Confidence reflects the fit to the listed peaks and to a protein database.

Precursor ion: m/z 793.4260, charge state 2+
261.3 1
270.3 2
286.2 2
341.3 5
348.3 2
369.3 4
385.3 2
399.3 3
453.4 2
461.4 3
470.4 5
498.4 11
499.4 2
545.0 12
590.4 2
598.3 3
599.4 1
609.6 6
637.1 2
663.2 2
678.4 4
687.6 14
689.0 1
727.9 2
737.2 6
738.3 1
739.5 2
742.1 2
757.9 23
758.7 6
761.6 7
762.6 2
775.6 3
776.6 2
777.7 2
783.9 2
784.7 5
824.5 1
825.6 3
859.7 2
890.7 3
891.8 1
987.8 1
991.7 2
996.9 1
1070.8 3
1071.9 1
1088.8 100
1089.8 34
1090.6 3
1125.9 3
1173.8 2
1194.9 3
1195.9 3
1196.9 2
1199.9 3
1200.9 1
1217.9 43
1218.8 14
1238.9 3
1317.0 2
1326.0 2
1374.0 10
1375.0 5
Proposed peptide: IVGVEPTESNVLSGGK 0.99
Elemental formula: C68H116N18O25; Theoretical neutral mass: 1584.8359 Da; Bond coverage: 8 of 15; Measured neutral mass: 1584.837 Da; Order taken from the database: G3-V4, P6-T7, S9-V11, S13-K16
Labelled peaks:
- 1088.8: y11
- 1217.9: y12
- 1089.8: y11 13C
- 687.6: y14++
- 1218.8: y12 13C
- 545.0: y11++
- 498.4: b5
- 1374.0: y14
- 761.6: y8
- 737.2: y15++
- 609.6: y12++
- 470.4: a5
- 784.7: precursor-H2O++
- 1375.0: y14 13C
- 341.3: a4
- 369.3: b4
- 1238.9: b12
- 1199.9: y12-H2O
- 825.6: b8
- 1125.9: b11
- 461.4: y5
- 890.7: y9
- 1070.8: y11-H2O
- 499.4: b5 13C
- 348.3: y4
- 762.6: y8 13C
- 891.8: y9 13C
- 1200.9: y12-H2O 13C
- 1071.9: y11-H2O 13C

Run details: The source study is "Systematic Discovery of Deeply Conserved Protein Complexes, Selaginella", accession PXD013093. Material from Selaginella moellendorffii was analysed. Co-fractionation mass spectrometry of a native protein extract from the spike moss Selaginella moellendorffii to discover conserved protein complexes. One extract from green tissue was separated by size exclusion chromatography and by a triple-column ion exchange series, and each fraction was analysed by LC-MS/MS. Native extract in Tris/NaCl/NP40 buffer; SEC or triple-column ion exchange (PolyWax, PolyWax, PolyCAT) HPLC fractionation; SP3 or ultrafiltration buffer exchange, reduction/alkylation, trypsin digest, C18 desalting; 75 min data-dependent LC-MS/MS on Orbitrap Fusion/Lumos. Sample conditions: run type: fraction series; material: green tissue; extract: native protein extract, size exclusion chromatography; fraction: SEC fraction 23. Proteolysis: trypsin. What were the spectra measured on? Orbitrap Fusion Lumos. Fragments were measured at unit resolution, so match them within 0.5 m/z.